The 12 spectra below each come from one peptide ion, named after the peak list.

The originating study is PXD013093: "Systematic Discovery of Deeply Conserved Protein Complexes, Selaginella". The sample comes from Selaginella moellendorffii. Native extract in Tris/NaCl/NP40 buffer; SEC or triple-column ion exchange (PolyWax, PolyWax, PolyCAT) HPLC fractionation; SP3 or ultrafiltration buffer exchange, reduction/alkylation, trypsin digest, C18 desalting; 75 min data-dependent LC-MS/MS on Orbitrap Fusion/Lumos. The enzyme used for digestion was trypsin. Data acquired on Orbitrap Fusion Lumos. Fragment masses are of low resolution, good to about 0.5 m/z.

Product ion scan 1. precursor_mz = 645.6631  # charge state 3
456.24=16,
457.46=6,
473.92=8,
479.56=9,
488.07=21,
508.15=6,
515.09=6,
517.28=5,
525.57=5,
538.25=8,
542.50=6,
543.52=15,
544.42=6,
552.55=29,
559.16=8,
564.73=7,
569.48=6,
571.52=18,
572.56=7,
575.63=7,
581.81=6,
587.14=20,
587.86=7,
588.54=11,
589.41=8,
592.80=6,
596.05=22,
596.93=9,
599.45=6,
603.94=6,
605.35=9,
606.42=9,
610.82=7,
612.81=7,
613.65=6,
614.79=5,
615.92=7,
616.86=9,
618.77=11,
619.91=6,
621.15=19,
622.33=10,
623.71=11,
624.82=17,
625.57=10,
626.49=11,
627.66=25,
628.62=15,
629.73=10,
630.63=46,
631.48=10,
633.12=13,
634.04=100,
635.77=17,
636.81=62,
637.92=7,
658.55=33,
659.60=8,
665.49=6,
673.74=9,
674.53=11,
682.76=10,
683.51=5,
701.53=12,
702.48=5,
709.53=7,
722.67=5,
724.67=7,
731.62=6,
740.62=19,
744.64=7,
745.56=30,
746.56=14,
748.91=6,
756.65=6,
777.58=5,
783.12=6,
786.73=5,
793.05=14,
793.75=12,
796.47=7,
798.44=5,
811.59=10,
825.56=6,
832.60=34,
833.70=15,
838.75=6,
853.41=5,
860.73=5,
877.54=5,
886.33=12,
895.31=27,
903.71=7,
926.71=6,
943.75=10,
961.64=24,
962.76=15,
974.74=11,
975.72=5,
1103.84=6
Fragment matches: 630.63 (b12-H2O 2+) | 832.60 (y8) | 658.55 (y6) | 745.56 (y7) | 552.55 (b10 2+) | 895.31 (b17 2+) | 961.64 (y9) | 596.05 (b11 2+) | 488.07 (b9 2+) | 740.62 (b14 2+) | 571.52 (y5) | 962.76 (y9 isotope) | 833.70 (y8 isotope) | 543.52 (b10-H2O 2+) | 746.56 (y7 isotope) | 626.49 (b6-NH3) | 659.60 (y6 isotope) | 572.56 (y5 isotope) | 542.50 (b5)
First choice: GKENLTM(+15.99)LAESSSDPVLK (almost certain, 99%)

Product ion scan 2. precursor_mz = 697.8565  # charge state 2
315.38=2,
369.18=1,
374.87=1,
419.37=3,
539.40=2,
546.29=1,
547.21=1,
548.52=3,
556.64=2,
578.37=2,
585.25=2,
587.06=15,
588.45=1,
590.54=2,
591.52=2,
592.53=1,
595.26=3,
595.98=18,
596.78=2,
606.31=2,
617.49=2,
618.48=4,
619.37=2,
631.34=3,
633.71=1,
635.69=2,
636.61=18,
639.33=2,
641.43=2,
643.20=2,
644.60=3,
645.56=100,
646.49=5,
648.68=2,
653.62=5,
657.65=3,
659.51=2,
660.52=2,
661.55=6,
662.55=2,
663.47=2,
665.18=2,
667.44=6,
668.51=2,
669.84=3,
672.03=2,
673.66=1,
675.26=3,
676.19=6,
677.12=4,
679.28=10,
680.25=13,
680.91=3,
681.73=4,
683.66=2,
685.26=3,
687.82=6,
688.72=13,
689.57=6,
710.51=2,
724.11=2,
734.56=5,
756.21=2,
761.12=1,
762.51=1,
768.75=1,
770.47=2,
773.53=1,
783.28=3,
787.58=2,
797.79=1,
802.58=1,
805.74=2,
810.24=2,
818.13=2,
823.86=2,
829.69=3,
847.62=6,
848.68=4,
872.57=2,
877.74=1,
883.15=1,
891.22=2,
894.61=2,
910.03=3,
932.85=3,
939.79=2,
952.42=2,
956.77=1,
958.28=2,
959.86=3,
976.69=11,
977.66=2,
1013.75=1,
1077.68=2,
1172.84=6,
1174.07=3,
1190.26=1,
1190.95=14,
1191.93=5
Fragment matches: 1190.95 (b10) | 688.72 (p-H2O 2+) | 976.69 (b8) | 847.62 (b7) | 1172.84 (b10-H2O) | 661.55 (y6) | 1191.93 (b10 isotope) | 734.56 (b6) | 848.68 (b7 isotope) | 419.37 (y4) | 548.52 (y5) | 829.69 (b7-H2O) | 977.66 (b8 isotope) | 1077.68 (b9) | 662.55 (y6 isotope)
First choice: EFTDQILETLVS (highly likely, 90%)

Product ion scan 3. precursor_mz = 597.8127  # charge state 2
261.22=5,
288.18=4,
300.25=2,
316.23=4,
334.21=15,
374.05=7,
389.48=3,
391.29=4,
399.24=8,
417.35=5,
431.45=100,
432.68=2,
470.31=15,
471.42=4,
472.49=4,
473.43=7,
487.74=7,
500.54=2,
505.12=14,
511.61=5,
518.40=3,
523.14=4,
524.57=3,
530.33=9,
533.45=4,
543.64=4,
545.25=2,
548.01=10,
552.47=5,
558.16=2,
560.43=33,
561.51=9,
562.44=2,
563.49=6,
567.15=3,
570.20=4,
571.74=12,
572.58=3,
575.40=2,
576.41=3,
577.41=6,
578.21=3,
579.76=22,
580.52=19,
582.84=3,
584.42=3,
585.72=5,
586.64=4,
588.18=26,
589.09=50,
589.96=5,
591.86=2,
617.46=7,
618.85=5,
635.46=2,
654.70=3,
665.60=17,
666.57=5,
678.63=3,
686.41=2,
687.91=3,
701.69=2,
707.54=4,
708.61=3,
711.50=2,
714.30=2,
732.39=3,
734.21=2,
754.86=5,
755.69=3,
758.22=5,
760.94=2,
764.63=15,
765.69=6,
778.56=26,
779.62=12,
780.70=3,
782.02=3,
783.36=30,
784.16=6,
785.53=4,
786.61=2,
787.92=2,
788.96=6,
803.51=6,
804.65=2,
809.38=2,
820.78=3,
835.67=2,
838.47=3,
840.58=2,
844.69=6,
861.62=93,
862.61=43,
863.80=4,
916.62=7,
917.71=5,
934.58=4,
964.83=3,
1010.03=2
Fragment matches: 431.45 (y8 2+ or b4) | 861.62 (y8) | 589.09 (p-H2O 2+) | 862.61 (y8 isotope) | 560.43 (y5) | 334.21 (b3) | 764.63 (y7) | 470.31 (b5-H2O) | 505.12 (y9 2+) | 561.51 (y5 isotope) | 916.62 (b9-H2O) | 617.46 (b6-H2O) | 473.43 (y4) | 803.51 (b8-H2O) | 765.69 (y7 isotope) | 917.71 (b9-H2O isotope) | 261.22 (y2) | 707.54 (y6) | 934.58 (b9) | 316.23 (b3-H2O) | 471.42 (b5-H2O isotope) | 804.65 (b8-H2O isotope) | 635.46 (b6)
First choice: EGFPGFSVINK (almost certain, 99%)

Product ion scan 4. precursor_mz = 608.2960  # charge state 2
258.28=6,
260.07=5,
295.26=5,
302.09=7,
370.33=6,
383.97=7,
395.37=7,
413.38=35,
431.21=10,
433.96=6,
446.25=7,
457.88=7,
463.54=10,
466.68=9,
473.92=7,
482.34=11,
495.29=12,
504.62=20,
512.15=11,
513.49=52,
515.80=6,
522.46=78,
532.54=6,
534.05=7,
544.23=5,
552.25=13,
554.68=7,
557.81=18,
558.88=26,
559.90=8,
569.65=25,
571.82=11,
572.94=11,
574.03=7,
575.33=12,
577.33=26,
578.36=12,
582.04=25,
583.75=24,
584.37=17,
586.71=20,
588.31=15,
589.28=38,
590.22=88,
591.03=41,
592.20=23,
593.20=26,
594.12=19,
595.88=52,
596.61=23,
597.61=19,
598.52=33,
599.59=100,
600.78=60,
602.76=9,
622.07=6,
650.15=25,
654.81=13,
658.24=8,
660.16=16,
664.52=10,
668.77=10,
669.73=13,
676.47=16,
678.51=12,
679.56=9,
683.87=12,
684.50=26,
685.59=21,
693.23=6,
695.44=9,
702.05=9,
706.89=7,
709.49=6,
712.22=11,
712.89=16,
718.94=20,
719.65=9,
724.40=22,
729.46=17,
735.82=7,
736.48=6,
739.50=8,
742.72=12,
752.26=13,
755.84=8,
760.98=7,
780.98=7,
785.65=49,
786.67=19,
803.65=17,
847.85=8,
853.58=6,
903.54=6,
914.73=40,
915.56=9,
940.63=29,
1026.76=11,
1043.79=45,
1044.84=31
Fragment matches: 599.59 (p-H2O 2+) | 522.46 (y9 2+) | 785.65 (y7) | 1043.79 (y9) | 914.73 (y8) | 413.38 (y3) | 1044.84 (y9 isotope) | 940.63 (b9) | 684.50 (y6) | 786.67 (y7 isotope) | 803.65 (b8) | 431.21 (b4) | 915.56 (y8 isotope) | 395.37 (y3-H2O) | 457.88 (y8 2+) | 532.54 (b5) | 258.28 (y2-H2O)
First choice: TAEETSAIHEK (almost certain, 99%)

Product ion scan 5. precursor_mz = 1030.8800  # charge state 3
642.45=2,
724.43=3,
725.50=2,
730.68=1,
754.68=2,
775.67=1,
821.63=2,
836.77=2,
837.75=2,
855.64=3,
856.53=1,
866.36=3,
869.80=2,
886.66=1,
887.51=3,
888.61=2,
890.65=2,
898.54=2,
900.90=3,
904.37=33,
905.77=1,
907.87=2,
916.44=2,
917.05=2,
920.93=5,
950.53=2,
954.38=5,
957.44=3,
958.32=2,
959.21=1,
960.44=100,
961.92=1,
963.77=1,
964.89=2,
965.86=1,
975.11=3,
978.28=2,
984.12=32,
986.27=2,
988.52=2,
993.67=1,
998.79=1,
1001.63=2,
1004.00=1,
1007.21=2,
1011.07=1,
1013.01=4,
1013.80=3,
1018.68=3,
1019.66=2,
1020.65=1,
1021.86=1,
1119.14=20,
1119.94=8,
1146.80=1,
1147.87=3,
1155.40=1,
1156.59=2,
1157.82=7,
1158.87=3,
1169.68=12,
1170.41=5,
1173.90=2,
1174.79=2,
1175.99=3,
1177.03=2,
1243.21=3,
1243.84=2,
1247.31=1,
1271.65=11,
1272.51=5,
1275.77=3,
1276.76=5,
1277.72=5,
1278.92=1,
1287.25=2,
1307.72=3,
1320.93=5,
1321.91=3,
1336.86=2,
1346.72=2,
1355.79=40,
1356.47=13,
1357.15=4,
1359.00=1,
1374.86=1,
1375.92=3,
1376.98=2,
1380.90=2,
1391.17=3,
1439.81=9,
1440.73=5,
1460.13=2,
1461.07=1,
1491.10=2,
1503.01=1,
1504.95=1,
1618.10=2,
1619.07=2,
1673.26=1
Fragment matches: 1271.65 (y25 2+) | 1174.79 (y12)
First choice: AAAPAPAGFTPPELKPDTPSPIFGGSTGGLLR (highly likely, 90%)

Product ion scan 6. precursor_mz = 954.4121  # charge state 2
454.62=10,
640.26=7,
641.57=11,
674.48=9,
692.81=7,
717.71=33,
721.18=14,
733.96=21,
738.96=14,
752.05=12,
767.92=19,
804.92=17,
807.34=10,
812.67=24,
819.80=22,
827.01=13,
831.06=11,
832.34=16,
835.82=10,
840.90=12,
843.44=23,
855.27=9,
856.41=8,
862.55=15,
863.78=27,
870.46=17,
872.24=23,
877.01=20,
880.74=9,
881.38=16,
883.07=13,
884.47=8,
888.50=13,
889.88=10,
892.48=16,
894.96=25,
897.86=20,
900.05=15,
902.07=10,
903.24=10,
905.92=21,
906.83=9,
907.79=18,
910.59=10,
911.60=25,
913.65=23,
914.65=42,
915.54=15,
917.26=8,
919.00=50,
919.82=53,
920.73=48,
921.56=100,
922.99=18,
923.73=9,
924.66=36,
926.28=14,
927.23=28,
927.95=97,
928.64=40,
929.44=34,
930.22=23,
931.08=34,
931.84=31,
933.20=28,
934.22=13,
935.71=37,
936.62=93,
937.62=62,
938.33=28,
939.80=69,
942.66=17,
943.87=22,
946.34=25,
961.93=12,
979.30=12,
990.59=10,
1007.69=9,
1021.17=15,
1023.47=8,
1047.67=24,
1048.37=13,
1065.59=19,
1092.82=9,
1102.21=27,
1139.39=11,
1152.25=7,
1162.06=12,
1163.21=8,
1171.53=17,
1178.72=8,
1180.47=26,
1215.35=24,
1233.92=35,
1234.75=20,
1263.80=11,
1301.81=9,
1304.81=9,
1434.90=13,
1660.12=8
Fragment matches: 919.82 (y8) | 1233.92 (y12) | 717.71 (y6) | 1047.67 (y10) | 1234.75 (y12 isotope) | 990.59 (y9) | 1304.81 (y13)
First choice: TSATDQAGEGADSPSEQEK (highly likely, 90%)

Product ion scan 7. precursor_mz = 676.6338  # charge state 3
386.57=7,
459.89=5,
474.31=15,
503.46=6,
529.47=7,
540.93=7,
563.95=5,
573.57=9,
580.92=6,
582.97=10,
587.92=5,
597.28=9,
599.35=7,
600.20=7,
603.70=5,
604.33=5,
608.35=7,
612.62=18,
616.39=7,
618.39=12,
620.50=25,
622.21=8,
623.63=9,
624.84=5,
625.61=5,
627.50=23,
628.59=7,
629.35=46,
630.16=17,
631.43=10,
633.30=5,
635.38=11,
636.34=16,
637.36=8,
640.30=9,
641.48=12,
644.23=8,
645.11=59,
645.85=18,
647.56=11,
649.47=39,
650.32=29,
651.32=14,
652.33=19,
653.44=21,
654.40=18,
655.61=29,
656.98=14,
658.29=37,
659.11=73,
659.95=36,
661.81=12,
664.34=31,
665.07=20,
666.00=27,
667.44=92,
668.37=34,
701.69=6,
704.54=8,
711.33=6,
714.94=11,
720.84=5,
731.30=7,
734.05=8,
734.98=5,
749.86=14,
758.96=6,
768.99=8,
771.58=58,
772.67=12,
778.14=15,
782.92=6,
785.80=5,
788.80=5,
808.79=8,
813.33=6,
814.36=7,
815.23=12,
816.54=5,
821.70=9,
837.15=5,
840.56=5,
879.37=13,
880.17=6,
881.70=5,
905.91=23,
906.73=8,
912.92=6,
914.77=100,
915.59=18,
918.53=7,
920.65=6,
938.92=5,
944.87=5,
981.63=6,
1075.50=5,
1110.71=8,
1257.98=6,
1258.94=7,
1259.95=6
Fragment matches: 914.77 (y16 2+) | 771.58 (y7) | 629.35 (b11 2+) | 645.85 (y11 2+) | 778.14 (b14 2+) | 474.31 (y4) | 749.86 (y13 2+) | 879.37 (y15 2+) | 772.67 (y7 isotope) | 814.36 (y14 2+) | 918.53 (y8)
First choice: SIAEEAHENEM(+15.99)PAEPETK (almost certain, 99%)

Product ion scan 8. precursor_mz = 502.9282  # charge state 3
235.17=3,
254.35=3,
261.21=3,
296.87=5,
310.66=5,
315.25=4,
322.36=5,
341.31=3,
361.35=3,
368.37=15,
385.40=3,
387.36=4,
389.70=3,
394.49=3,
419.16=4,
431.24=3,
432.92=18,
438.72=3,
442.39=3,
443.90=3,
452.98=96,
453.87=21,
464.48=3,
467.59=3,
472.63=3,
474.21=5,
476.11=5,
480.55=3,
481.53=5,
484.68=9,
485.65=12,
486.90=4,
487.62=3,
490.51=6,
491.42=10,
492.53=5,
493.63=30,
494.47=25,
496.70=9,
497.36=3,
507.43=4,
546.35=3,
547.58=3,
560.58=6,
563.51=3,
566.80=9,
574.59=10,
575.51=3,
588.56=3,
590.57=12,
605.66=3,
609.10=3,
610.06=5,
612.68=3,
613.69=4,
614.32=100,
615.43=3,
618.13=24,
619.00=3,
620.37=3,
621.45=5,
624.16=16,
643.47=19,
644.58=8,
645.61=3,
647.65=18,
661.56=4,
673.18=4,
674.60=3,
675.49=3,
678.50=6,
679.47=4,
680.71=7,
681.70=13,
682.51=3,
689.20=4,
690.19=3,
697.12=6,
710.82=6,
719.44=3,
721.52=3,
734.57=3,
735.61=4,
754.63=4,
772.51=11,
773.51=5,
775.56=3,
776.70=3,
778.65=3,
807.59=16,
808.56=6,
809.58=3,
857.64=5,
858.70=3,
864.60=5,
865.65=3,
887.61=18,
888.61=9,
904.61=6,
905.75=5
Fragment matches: 618.13 (y10 2+) | 643.47 (y5) | 432.92 (b8 2+) | 887.61 (y7) | 624.16 (b11 2+) | 368.37 (b7 2+) | 772.51 (y6) | 574.59 (b10 2+) | 888.61 (y7 isotope) | 644.58 (y5 isotope) | 773.51 (y6 isotope) | 864.60 (b8) | 507.43 (b5) | 546.35 (y4) | 620.37 (b6) | 865.65 (b8 isotope) | 261.21 (y2)
First choice: SGKPHIDEPWVNK (almost certain, 99%)

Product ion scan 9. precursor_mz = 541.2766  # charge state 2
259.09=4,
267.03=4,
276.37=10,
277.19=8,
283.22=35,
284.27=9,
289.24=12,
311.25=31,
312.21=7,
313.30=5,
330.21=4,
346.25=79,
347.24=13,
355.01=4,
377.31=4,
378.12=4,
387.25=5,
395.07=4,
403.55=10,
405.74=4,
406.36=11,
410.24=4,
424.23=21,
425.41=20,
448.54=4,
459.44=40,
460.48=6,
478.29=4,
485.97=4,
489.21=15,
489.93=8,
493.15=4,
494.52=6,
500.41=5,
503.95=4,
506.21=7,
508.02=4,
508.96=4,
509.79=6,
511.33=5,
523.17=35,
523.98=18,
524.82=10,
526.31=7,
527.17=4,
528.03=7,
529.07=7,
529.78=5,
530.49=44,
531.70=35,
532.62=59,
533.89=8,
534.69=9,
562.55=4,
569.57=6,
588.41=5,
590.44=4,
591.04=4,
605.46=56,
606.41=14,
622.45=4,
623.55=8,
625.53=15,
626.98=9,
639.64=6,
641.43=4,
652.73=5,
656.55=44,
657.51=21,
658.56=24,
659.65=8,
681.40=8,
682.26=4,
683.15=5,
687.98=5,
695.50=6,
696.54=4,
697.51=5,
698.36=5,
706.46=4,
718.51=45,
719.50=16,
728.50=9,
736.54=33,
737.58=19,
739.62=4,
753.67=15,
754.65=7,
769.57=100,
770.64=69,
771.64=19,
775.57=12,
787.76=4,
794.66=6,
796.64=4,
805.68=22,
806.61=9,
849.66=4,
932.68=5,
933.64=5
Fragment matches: 346.25 (y4) | 532.62 (p-H2O 2+) | 605.46 (b5-H2O) | 718.51 (b6-H2O) | 530.49 (y6) | 459.44 (y5) | 736.54 (b6) | 658.56 (y7) | 805.68 (y8) | 424.23 (b3) | 737.58 (b6 isotope) | 775.57 (b7-H2O) | 289.24 (y3) | 406.36 (b3-H2O) | 403.55 (y8 2+) | 806.61 (y8 isotope) | 623.55 (b5) | 659.65 (y7 isotope) | 460.48 (y5 isotope)
First choice: EFFQALGGGR (almost certain, 99%)

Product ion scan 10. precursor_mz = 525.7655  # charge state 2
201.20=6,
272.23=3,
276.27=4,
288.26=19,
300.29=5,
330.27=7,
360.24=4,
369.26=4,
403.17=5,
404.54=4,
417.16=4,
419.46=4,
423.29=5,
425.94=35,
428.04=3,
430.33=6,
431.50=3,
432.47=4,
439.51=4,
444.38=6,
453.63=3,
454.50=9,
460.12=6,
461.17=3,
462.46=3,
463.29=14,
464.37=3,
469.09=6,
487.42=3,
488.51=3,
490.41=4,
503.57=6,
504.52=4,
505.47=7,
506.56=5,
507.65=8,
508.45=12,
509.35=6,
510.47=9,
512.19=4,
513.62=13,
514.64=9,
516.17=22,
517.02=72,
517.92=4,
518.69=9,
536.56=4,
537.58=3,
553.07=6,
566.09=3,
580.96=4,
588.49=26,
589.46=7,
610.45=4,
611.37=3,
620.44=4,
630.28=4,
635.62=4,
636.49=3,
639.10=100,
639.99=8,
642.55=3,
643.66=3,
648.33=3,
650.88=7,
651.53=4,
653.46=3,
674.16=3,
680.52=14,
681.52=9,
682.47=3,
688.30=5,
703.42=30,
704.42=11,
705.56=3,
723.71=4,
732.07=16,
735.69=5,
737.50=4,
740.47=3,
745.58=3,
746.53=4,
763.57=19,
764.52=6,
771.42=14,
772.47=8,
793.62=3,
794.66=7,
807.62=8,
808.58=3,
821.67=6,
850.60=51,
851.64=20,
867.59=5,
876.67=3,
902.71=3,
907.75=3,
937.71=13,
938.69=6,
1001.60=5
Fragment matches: 517.02 (p-H2O 2+) | 850.60 (y7) | 425.94 (y7 2+) | 703.42 (y6) | 588.49 (y5) | 851.64 (y7 isotope) | 288.26 (y2) | 763.57 (b7) | 463.29 (b4) | 937.71 (y8) | 704.42 (y6 isotope) | 330.27 (b3-H2O) | 589.46 (y5 isotope) | 201.20 (b2) | 938.69 (y8 isotope) | 764.52 (b7 isotope) | 746.53 (b7-NH3) | 876.67 (b8) | 464.37 (b4 isotope)
First choice: LSFDGQDLR (almost certain, 99%)

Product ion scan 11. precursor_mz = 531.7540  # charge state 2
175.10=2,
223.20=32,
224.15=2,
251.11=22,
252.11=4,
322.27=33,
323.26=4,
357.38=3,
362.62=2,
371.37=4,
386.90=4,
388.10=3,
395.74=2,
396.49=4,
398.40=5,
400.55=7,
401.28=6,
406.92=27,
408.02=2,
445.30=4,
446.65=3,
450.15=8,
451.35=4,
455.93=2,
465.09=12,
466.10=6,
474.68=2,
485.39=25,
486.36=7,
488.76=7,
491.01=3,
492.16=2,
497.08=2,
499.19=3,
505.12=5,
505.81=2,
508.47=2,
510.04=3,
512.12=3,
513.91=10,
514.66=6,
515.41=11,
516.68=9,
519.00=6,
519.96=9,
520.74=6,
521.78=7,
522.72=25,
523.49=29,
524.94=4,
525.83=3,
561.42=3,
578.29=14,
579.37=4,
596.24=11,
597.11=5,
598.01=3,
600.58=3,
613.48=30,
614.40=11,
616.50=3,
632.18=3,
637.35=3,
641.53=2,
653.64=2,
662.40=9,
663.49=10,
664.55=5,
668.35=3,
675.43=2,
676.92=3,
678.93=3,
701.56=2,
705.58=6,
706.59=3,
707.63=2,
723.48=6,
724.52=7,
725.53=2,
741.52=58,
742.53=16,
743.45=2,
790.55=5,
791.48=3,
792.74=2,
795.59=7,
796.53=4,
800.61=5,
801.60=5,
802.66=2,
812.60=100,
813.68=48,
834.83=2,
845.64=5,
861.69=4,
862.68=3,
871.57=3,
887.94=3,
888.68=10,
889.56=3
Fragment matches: 812.60 (y6) | 741.52 (y5) | 813.68 (y6 isotope) | 322.27 (y2 or b3) | 223.20 (a2) | 613.48 (y4) | 406.92 (y6 2+) | 522.72 (p-H2O 2+) | 485.39 (y3) | 251.11 (b2) | 742.53 (y5 isotope) | 578.29 (b5) | 614.40 (y4 isotope) | 888.68 (b7) | 450.15 (b4) | 486.36 (y3 isotope) | 579.37 (b5 isotope) | 889.56 (b7 isotope) | 175.10 (y1)
First choice: SYAQQYFR (almost certain, 99%)

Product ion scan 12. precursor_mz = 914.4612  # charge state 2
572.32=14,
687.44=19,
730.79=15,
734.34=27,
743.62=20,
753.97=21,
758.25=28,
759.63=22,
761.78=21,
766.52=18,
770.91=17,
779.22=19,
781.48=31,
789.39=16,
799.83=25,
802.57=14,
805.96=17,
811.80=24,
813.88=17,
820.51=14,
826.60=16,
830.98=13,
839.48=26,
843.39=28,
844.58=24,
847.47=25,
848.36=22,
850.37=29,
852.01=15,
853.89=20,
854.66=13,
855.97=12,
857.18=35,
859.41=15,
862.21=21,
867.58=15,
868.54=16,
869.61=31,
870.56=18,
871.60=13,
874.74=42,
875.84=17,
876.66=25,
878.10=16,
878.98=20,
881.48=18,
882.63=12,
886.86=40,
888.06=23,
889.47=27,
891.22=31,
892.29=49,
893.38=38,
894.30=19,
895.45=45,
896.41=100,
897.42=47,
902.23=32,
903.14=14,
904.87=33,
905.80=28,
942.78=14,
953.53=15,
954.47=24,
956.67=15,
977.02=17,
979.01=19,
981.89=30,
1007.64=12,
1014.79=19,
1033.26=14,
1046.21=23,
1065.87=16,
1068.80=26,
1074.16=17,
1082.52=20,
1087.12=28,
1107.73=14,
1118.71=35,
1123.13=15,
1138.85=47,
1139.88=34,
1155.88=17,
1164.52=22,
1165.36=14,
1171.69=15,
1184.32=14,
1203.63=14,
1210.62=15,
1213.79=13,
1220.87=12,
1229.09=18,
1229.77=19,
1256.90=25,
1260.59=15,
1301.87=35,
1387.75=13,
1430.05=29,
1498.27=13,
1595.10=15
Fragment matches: 1138.85 (y10) | 874.74 (y8) | 1301.87 (y11) | 1139.88 (y10 isotope) | 1430.05 (y12) | 759.63 (y7) | 875.84 (y8 isotope) | 1595.10 (b14)
First choice: VDAIQYYTDGINQISK (highly likely, 90%)